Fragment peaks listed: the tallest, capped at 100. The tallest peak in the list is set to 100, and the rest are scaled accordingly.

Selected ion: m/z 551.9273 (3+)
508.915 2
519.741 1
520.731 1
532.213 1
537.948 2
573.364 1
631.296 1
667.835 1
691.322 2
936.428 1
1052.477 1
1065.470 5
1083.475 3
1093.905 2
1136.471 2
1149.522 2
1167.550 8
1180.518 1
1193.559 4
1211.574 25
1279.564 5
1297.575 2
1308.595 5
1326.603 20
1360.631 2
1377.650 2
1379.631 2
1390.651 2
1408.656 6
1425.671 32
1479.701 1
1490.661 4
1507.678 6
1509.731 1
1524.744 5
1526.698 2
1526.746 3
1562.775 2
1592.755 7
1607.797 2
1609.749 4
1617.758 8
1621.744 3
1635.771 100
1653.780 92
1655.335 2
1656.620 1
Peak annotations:
1653.78 → precursor
1425.67 → y12
1211.57 → y10
1326.60 → y11
1507.68 → b13
1408.66 → y12-NH3
1524.74 → y13
1308.60 → y11-H2O
1193.56 → y10-H2O
1490.66 → b13-NH3
508.92 → y13+++
Candidate peptides:
  EVVDPTKC[+57.0215]NLLAEK with a calcium ion in place of two protons (+37.947 Da); the site is not settled, 0.40

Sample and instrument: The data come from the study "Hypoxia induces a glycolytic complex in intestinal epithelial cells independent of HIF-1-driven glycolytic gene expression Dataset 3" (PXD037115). Organism: Homo sapiens. Conditions of this sample: strain: Caco-2; material: cells. Digest: trypsin. Data were collected on Q Exactive. Charge deconvolution was applied to those fragments whose charge was readable.